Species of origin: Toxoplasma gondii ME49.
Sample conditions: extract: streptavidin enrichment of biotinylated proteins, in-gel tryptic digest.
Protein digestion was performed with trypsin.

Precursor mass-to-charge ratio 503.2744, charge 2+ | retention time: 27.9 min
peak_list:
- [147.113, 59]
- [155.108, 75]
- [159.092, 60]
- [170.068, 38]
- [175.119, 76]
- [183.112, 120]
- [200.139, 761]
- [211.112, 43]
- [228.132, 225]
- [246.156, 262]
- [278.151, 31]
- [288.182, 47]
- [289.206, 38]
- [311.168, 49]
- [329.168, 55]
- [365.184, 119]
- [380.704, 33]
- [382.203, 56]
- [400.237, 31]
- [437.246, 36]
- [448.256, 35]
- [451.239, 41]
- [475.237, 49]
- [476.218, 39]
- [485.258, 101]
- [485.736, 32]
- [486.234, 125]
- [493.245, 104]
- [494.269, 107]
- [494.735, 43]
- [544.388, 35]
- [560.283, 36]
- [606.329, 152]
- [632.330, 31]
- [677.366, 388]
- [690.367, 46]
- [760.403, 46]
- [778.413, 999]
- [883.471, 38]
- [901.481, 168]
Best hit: NLTAIQSMK, 0.99
Formula: C42H76N12O14S; Calculated monoisotopic mass: 1004.5325 Da; Intensity explained: 66%; Backbone bonds with an ion: 7 of 8; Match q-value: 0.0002; Protein: Aromatic and large neutral amino acid transporter 5-3 (ApiAT5-3, A0A7J6K338); Protein's organism: Toxoplasma gondii; Stretches of unproven order: N1-L2
Peak assignments:
y1	147.113
a2	200.139
b2	228.132
y2	278.151
b3-H2O	311.168
y3	365.184
y7-H2O 2+	380.704
y8-H2O 2+	437.246
y4-H2O	475.237
y4-NH3	476.218
y4	493.245
parent-H2O 2+	494.269
y5	606.329
y6	677.366
y7-H2O	760.403
y7	778.413